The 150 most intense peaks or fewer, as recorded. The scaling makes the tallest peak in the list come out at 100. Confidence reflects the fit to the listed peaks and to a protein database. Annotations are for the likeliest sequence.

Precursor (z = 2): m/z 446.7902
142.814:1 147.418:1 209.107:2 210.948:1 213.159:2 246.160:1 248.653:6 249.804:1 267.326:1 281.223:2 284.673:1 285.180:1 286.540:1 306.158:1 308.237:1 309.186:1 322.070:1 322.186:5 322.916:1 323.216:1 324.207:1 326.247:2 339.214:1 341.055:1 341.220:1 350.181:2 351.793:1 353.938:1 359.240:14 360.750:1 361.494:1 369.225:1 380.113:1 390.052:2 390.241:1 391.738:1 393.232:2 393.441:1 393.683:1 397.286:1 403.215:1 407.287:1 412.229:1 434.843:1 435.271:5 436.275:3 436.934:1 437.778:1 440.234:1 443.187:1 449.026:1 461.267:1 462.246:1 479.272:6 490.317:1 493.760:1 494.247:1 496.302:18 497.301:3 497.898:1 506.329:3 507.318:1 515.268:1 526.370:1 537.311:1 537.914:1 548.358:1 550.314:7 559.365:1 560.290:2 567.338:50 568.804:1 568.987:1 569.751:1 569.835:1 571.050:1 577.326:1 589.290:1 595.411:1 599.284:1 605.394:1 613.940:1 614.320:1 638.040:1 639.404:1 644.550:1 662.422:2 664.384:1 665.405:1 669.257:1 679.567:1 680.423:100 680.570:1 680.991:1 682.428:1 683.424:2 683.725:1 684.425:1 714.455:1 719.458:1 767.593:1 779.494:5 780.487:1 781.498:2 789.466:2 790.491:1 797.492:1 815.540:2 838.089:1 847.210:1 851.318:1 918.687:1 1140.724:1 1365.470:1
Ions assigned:
| m/z | ion |
|---|---|
| 246.160 | y2 |
| 359.240 | y3 |
| 496.302 | y4 |
| 248.653 | y4++ |
| 567.338 | y5 |
| 680.423 | y6 |
| 779.494 | y7 |
| 213.159 | b2 |
| 326.247 | b3 |
| 397.286 | b4 |
| 479.272 | y4-NH3 |
| 550.314 | y5-NH3 |
| 308.237 | b3-H2O |
| 437.778 | parent-H2O++ |
| 322.186 | int LAH |
| 435.271 | int LAHL |
| 436.275 | int LAHL M+1 |
| 497.301 | y4 M+1 |
Interpretation: LVLAHLAR
Confidence: confident
Chemical formula: C41H73N13O9 | Explained intensity: 77% | Cleavages seen: 6 of 7 | From protein: Hexokinase-3 (HK3, P52790) | Location: 321-328 | Taxon: Homo sapiens

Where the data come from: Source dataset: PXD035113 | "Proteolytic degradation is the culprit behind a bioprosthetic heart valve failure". In terms of species, the sample is from Homo sapiens. Proteins were subjected to digestion with trypsin. MS instrument: maXis.